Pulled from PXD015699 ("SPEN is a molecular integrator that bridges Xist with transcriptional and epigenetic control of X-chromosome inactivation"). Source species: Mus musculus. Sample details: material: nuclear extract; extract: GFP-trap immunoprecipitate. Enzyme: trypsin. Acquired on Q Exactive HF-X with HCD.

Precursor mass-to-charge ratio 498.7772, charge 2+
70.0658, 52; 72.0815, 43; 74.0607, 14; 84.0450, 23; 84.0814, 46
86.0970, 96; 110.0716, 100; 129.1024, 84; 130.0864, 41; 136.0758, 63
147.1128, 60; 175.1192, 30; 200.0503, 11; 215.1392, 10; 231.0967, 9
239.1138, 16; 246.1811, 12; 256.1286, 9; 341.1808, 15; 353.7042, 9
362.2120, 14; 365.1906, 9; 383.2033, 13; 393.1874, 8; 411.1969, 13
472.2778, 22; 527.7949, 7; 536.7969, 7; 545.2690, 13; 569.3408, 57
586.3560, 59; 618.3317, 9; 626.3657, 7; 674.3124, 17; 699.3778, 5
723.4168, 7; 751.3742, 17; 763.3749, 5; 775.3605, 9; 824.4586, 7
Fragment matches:
110.0716 → imm. H
129.1024 → y1-H2O+
147.1128 → y1+
586.3560 → y6+
70.0658 → imm. P
84.0814 → imm. K-NH3
72.0815 → imm. V
130.0864 → y1-NH3+
472.2778 → y5-NH3+
751.3742 → b8+
239.1138 → internal TH
341.1808 → internal PTAA
362.2120 → y7++
74.0607 → imm. T
411.1969 → b4+
383.2033 → a4+
246.1811 → y2+
256.1286 → b3-H2O+
393.1874 → b4-H2O+
824.4586 → y8+
723.4168 → y7+
Ranked matches:
  ATTHPTAAVK (very high)
Elemental formula: C43H73N13O14
Precursor error: -0.1 ppm
Intensity explained: 62%
Cleavages seen: 5 of 9
From protein: Hexokinase-2 (Hk2, O08528)
Protein positions: 53-62
Observed mass: 995.540 Da
Termini: one end was not made by the enzyme
Order not fixed by the main ion series: A1-T2, P5-A8